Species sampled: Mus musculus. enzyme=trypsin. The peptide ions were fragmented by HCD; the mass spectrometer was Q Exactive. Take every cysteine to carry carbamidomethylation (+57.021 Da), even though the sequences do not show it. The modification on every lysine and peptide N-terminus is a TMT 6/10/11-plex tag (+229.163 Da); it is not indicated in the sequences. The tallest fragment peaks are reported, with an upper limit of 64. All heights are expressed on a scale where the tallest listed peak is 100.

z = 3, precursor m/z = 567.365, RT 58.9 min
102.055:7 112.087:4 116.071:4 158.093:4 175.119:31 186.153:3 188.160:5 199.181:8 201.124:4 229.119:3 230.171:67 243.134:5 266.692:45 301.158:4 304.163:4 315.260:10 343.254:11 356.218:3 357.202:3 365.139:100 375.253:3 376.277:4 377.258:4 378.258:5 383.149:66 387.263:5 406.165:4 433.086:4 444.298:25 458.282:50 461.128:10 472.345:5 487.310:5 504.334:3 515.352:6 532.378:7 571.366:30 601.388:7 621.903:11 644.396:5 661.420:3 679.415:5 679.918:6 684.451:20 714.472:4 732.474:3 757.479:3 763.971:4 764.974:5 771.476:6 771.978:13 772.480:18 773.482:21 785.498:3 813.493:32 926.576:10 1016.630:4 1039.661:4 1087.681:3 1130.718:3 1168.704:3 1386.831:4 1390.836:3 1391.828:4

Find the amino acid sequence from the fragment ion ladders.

A neutral mass of 1699.073 Da follows from the precursor at m/z 567.365 with charge 3+.

y series (read from the C-terminus; start 19.018, water plus a proton):
y1 175.119: +156.101 = R
y2 532.378: +357.259 = K(+229.16)
y3 661.420: +129.042 = E
y? 1016.630: +355.210 = an open gap
Taking the last y ion from MH+ leaves 683.45 = an open gap

The b series goes from the N-terminus, and its starting value is a proton (1.007):
b1 343.254: +342.247 = L/I with the terminal +229.16
b2 458.282: +115.028 = D
b3 571.366: +113.084 = L/I
b4 684.451: +113.085 = L/I
b5 813.493: +129.042 = E
b6 926.576: +113.083 = L/I
b7 1039.661: +113.085 = L/I
b8 1168.704: +129.043 = E
End of the b ladder to MH+ - H2O: 513.37 = possibly K(+229.16) + R (order not shown)

The assignment is LDILELLEKR, and calculation gives its mass as 1699.065 Da. Telling L from I takes more than these masses.

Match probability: 99%
Fragment ions:
  102.055 imm E
  112.087 imm R-17
  158.093 y1-17
  175.119 y1
  201.124 int DI-28
  229.119 int DI
  230.171 intact tag
  243.134 int LE
  266.692 y2^2
  315.260 a1
  343.254 b1
  356.218 int ILE
  444.298 y5^2
  458.282 b2
  487.310 int EK
  515.352 y2-17
  532.378 y2
  571.366 b3
  621.903 y8^2
  644.396 y3-17
  661.420 y3
  679.415 y9^2
  679.918 y9^2+i
  684.451 b4
  757.479 y4-17
  785.498 a5
  813.493 b5
  926.576 b6
  1016.630 y6
  1039.661 b7
  1168.704 b8